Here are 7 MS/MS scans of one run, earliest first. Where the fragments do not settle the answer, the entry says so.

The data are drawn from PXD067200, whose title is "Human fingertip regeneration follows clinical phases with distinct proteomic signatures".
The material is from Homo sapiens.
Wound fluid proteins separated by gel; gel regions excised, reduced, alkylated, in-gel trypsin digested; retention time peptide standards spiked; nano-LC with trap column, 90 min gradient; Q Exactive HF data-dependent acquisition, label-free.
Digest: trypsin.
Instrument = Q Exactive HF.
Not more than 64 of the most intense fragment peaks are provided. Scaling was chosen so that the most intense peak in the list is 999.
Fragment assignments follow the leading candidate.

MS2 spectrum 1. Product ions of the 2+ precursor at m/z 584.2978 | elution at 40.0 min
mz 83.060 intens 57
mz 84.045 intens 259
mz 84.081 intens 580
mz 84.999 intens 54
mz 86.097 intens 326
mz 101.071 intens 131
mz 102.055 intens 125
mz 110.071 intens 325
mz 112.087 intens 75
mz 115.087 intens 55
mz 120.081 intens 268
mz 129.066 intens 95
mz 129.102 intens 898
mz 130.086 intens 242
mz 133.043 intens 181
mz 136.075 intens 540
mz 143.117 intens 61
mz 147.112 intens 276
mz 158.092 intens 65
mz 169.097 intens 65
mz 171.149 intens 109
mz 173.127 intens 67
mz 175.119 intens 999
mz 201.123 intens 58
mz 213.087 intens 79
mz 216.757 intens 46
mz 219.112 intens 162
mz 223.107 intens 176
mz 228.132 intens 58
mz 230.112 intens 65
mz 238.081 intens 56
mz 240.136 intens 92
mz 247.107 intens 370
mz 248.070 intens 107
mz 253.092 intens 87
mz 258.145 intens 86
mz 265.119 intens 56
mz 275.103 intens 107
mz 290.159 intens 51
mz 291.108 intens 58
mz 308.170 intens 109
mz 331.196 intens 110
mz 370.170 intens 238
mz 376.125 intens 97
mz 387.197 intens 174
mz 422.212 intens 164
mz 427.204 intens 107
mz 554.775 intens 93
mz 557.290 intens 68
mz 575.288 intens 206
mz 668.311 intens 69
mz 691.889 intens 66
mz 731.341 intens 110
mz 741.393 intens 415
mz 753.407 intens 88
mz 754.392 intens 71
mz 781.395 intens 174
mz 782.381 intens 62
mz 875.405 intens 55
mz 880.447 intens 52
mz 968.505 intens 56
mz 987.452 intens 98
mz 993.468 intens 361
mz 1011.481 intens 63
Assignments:
- 175.119: y1
- 387.197: y3
- 741.393: y7
- 427.204: b3
- 668.311: b6
- 781.395: b7
- 993.468: b9
- 158.092: y1-NH3
- 370.170: y3-NH3
- 253.092: b2-H2O
- 129.066: a1
- 575.288: precursor-H2O++
- 240.136: int SGI-H2O
- 258.145: int SGI
- 86.097: Imm-L/I
- 112.087: Imm-R-NH3
Suggested sequence: (ac)-NNRPSGIPDR
Est. probability: 30%
Alternative assignments: other (70%)
Precursor neutral mass: 1166.581 Da

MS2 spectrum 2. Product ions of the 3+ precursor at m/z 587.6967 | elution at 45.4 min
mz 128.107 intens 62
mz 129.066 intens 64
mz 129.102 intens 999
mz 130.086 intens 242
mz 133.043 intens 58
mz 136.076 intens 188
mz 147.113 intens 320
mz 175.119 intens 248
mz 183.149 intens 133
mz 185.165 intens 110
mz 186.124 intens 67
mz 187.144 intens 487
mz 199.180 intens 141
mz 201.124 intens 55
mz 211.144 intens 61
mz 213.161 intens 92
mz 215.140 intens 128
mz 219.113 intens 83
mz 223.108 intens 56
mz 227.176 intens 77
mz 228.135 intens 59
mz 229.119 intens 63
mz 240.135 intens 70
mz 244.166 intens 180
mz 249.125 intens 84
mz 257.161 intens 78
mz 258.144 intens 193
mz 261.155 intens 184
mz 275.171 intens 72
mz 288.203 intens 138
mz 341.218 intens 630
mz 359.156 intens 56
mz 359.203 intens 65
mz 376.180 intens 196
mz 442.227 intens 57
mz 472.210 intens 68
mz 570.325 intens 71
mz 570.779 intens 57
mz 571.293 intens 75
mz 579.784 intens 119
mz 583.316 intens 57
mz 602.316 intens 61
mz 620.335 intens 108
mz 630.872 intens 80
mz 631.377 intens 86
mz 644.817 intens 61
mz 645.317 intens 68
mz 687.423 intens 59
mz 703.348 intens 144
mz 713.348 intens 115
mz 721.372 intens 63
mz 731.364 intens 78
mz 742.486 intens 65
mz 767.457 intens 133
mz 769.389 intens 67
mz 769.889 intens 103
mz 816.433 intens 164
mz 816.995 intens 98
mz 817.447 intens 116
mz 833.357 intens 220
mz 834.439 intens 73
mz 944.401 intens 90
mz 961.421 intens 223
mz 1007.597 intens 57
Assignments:
- 147.113: y1
- 275.171: y2
- 742.486: y6
- 1007.597: y8
- 767.457: y12++
- 816.995: y13++
- 630.872: b10++
- 687.423: b11++
- 129.102: y1-H2O
- 130.086: y1-NH3
- 257.161: y2-H2O
- 258.144: y2-NH3
- 211.144: b2-NH3
- 631.377: b10++ M+1
Suggested sequence: KVIEK(cam)VQHIQLLQK
Est. probability: 55%
Alternative assignments: KVIE(cam)KVQHIQLLQK (10%); KVIEKVQH(cam)IQLLQK (10%); other (25%)
Precursor neutral mass: 1760.068 Da

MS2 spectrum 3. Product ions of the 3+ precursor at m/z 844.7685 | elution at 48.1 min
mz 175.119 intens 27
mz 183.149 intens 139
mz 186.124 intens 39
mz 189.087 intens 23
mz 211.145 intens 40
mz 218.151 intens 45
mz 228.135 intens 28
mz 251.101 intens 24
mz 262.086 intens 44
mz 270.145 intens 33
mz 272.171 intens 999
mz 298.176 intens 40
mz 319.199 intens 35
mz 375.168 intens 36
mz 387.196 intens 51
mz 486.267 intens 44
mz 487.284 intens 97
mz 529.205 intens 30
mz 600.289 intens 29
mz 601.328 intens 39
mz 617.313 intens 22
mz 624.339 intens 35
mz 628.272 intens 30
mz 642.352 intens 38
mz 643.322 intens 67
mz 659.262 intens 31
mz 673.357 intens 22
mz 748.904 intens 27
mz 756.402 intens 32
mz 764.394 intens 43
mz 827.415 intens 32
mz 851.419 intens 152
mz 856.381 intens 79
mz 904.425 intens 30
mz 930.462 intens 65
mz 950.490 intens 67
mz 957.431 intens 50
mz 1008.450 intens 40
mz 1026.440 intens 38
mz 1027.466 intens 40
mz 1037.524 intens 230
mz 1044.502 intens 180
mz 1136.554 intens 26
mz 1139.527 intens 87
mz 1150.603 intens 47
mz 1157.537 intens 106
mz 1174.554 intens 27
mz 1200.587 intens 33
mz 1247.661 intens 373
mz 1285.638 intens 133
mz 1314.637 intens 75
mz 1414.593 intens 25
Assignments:
- 218.151: y2
- 319.199: y3
- 487.284: y5
- 601.328: y6
- 764.394: y7
- 851.419: y8
- 950.490: y9
- 1037.524: y10
- 1150.603: y11
- 1247.661: y12
- 624.339: y12++
- 189.087: b2
- 856.381: b7
- 957.431: b8
- 1157.537: b10
- 1285.638: b11
- 643.322: b11++
- 1026.440: b9-H2O
- 1139.527: b10-H2O
- 183.149: int PI-CO
- 211.145: int PI
- 251.101: int SY
- 270.145: int PAT
- 298.176: int PIS
- 375.168: int YNP
Suggested sequence: TSETKH(cam)DTSLKPISVSYNPATAK
Est. probability: 30%
Alternative assignments: TSETK(cam)HDTSLKPISVSYNPATAK (25%); TSETKHD(cam)TSLKPISVSYNPATAK (5%); TSE(cam)TKHDTSLKPISVSYNPATAK (5%); other (35%)
Precursor neutral mass: 2531.284 Da

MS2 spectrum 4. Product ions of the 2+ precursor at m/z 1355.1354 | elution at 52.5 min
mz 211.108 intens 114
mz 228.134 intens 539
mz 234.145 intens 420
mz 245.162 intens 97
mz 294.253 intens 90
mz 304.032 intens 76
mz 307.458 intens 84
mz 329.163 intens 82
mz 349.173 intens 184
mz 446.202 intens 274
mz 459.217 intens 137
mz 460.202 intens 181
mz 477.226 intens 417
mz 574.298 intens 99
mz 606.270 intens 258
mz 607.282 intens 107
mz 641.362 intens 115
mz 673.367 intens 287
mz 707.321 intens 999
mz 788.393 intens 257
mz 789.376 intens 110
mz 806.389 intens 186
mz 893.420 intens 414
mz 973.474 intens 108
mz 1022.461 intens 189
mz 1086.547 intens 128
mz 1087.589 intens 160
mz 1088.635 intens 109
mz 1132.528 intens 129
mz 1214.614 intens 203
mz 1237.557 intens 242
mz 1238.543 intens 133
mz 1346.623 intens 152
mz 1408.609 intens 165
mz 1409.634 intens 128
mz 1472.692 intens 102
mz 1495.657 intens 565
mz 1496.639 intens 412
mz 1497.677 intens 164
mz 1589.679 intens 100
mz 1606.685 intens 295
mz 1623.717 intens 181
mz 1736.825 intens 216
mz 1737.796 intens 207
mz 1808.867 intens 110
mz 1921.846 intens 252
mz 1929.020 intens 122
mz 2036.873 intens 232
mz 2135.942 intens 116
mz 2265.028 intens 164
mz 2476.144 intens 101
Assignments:
- 234.145: y2
- 349.173: y3
- 477.226: y4
- 606.270: y5
- 707.321: y6
- 806.389: y7
- 893.420: y8
- 1022.461: y9
- 1237.557: y11
- 1408.609: y13
- 1495.657: y14
- 1623.717: y15
- 1736.825: y16
- 1921.846: y18
- 2036.873: y19
- 2135.942: y20
- 1132.528: y21++
- 228.134: b2
- 446.202: b3
- 574.298: b4
- 673.367: b5
- 788.393: b6
- 973.474: b8
- 1086.547: b9
- 1214.614: b10
- 1472.692: b13
- 2476.144: b22
- 1238.543: b22++
- 459.217: y4-H2O
- 460.202: y4-NH3
- 789.376: y7-NH3
- 1606.685: y15-NH3
- 211.108: b2-NH3
- 1346.623: precursor-NH3++
Suggested sequence: VQW(diox)KVDNALQSGNSQESVTEQDSK
Est. probability: 90%
Alternative assignments: none
Precursor mass error: +1.4 ppm
Explained intensity: 78%
Precursor neutral mass: 2708.256 Da

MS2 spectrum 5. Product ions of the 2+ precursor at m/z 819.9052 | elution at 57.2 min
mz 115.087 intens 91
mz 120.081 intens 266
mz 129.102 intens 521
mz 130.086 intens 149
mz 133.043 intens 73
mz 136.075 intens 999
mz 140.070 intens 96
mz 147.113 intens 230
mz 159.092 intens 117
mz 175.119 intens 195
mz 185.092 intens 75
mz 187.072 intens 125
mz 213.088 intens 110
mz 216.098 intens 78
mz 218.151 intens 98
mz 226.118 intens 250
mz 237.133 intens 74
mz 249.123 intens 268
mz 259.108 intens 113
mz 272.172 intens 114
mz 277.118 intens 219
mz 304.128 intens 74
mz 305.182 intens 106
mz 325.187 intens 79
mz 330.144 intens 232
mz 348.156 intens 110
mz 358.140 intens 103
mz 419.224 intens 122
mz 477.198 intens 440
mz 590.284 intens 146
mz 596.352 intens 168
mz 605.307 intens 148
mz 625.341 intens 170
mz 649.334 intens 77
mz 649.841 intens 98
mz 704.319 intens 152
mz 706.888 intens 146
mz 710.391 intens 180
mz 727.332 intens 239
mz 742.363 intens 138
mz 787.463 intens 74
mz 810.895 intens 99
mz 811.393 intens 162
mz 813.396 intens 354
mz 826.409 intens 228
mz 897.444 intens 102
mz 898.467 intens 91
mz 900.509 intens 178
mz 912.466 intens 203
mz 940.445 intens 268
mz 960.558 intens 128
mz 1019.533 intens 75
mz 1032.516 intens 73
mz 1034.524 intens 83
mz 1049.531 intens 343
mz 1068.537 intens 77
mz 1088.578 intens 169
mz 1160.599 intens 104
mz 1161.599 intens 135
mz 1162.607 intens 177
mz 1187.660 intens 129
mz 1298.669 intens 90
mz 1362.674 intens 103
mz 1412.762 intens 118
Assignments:
- 147.113: y1
- 218.151: y2
- 305.182: y3
- 419.224: y4
- 605.307: y5
- 742.363: y6
- 813.396: y7
- 912.466: y8
- 1049.531: y9
- 1162.607: y10
- 1362.674: y12
- 277.118: b2
- 348.156: b3
- 477.198: b4
- 590.284: b5
- 727.332: b6
- 826.409: b7
- 897.444: b8
- 1034.524: b9
- 129.102: y1-H2O
- 130.086: y1-NH3
- 1032.516: y9-NH3
- 259.108: b2-H2O
- 330.144: b3-H2O
- 249.123: a2
- 810.895: precursor-H2O++
- 811.393: precursor-NH3++
- 237.133: int HV
- 136.075: Imm-Y
- 159.092: Imm-W
Suggested sequence: (+26)-YSAELHVAHWNSAK
Est. probability: 90%
Alternative assignments: none
Precursor mass error: +0.5 ppm
Explained intensity: 59%
Precursor neutral mass: 1637.796 Da

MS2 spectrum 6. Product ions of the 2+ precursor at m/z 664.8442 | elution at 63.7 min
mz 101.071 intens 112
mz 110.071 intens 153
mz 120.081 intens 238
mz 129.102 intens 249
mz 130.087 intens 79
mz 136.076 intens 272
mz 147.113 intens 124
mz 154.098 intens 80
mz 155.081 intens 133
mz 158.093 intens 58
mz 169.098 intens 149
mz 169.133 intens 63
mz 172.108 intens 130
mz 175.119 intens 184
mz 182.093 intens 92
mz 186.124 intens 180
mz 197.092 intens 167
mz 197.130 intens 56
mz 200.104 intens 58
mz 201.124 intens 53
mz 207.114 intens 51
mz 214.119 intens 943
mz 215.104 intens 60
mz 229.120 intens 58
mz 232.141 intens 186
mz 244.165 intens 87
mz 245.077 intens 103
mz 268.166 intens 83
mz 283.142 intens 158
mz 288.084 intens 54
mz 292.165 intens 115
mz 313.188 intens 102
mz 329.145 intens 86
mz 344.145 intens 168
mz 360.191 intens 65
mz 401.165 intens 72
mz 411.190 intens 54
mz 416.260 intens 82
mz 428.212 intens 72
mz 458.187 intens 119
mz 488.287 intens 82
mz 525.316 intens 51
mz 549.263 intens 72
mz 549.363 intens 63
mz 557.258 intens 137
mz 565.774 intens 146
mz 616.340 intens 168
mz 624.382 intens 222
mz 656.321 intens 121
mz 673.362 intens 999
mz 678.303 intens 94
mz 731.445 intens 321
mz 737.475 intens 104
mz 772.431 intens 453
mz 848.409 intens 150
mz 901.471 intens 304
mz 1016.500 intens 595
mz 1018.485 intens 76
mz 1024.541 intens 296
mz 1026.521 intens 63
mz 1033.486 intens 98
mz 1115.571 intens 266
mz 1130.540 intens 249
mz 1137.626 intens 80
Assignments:
- 175.119: y1
- 232.141: y2
- 416.260: y4
- 616.340: y6
- 673.362: y7
- 772.431: y8
- 901.471: y9
- 1016.500: y10
- 1115.571: y11
- 214.119: b2
- 313.188: b3
- 428.212: b4
- 557.258: b5
- 656.321: b6
- 158.093: y1-NH3
- 197.092: b2-NH3
- 411.190: b4-NH3
- 186.124: a2
- 201.124: int EV-CO
- 215.104: int VD
- 229.120: int EV
- 245.077: int DE
- 329.145: int NVD
- 344.145: int VDE
- 401.165: int DEVG
- 458.187: int NVDE
Suggested sequence: VNVDEVGGE(me)ALGR
Est. probability: 85%
Alternative assignments: other (15%)
Precursor mass error: +0.5 ppm
Explained intensity: 55%
Precursor neutral mass: 1327.674 Da

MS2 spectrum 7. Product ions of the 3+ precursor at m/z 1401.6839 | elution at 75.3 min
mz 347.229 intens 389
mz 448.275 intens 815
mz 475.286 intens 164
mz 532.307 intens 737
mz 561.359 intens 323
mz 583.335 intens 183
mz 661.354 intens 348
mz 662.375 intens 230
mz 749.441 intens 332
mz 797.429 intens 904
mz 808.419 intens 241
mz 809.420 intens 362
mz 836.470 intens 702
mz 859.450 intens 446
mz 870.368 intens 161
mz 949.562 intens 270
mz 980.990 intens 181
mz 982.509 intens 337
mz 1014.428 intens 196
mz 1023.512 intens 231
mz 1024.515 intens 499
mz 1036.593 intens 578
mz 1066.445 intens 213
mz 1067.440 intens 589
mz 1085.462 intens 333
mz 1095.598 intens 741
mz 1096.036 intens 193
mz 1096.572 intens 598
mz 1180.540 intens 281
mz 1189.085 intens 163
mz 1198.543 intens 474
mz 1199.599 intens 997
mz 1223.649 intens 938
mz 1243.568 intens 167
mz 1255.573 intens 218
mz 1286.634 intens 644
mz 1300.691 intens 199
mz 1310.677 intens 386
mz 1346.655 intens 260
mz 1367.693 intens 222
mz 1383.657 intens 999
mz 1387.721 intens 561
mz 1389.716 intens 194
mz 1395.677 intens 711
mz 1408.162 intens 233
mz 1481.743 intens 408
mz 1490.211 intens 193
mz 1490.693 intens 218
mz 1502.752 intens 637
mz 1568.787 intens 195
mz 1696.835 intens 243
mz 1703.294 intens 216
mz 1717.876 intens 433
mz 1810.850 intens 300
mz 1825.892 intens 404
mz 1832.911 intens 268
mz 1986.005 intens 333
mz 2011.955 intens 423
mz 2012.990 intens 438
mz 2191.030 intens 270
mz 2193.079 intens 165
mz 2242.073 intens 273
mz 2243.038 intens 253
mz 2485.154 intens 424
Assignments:
- 347.229: y3
- 448.275: y4
- 561.359: y5
- 749.441: y7
- 836.470: y8
- 949.562: y9
- 475.286: y9++
- 1036.593: y10
- 1300.691: y12
- 1387.721: y13
- 1502.752: y14
- 1717.876: y16
- 859.450: y16++
- 1832.911: y17
- 980.990: y18++
- 2191.030: y20
- 1096.036: y20++
- 1189.085: y22++
- 1490.211: y28++
- 1703.294: y32++
- 1096.572: b9
- 2012.990: b18
- 2243.038: b20
- 1243.568: b22++
- 1395.677: precursor-H2O+++
Suggested sequence: VQWK(ac)VDNALQSGNSQESVTEQDSKDSTYSLSSTLTLSK
Est. probability: 30%
Alternative assignments: other (70%)
Precursor neutral mass: 4202.030 Da